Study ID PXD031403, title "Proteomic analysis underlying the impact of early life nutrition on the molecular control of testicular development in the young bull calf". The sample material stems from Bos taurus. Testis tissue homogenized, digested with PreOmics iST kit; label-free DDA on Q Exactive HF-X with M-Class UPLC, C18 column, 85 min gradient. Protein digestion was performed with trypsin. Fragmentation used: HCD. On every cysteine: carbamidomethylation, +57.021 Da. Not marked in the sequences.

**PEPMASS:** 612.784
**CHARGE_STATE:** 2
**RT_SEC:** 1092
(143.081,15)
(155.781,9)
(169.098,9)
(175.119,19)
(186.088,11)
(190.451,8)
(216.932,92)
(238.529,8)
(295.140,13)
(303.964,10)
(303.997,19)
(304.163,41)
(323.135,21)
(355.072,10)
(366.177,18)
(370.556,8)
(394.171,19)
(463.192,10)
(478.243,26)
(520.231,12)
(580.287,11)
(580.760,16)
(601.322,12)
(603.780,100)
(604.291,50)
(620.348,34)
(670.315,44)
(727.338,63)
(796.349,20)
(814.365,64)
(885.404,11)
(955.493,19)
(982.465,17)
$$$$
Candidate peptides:
- QGGPASGPGPDER | near certain
Elemental formula: C49H77N17O20
Source protein: Leukocyte receptor cluster member 1 homolog (LENG1, Q3T0Z5)
Location: 138-150
Order not shown by the fragments: Q1-G2, P8-D11
Assigned peaks: precursor-H2O^2 (603.780) | y8 (814.365) | y7 (727.338) | y6 (670.315) | y2 (304.163) | b4-NH3 (323.135) | y8-H2O (796.349) | b5-NH3 (394.171) | y1 (175.119) | y10 (982.465) | b2 (186.088) | y9 (885.404) | int. PA (169.098)